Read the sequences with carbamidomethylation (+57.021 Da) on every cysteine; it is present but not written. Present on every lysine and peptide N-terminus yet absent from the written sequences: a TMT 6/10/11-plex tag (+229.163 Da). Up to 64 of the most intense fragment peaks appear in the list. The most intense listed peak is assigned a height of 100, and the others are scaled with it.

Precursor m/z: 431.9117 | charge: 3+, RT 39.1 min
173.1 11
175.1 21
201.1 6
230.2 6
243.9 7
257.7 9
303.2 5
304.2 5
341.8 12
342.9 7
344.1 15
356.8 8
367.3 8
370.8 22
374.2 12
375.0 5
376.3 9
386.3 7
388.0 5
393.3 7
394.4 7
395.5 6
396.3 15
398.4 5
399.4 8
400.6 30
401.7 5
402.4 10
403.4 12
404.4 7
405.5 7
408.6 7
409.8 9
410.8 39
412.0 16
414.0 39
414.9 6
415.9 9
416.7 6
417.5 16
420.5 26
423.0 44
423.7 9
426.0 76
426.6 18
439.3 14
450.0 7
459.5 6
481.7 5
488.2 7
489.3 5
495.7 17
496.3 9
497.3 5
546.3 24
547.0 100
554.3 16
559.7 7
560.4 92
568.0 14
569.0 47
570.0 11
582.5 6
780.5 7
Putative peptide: RQPEHLER
Posterior probability: 0.99
Modified residues: only the fixed ones | Molecular formula: C52[13C]4H93N18[15N]O16 | Theoretical neutral mass: 1292.7152 Da | Intensity explained: 29%
Ions assigned: y1 175.1, b2^2+ 257.7, b4^2+ 370.8, b7^3+ 374.2, b1 386.3, precursor-H2O^3+ 426.0, b5^2+ 439.3, b6^2+ 495.7, y4 554.3, b7^2+ 560.4, y6 780.5

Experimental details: Species of origin: Rattus norvegicus. The sample: strain: Han Wistar (RjHan:WI); time: 12 weeks on diet; diet: CDAA and CSAA animals mixed in one TMT plex. Proteolysis was carried out with trypsin. Precursors were fragmented using CID; instrument: Orbitrap Fusion Lumos. Fragments were measured at unit resolution, so match them within 0.5 m/z.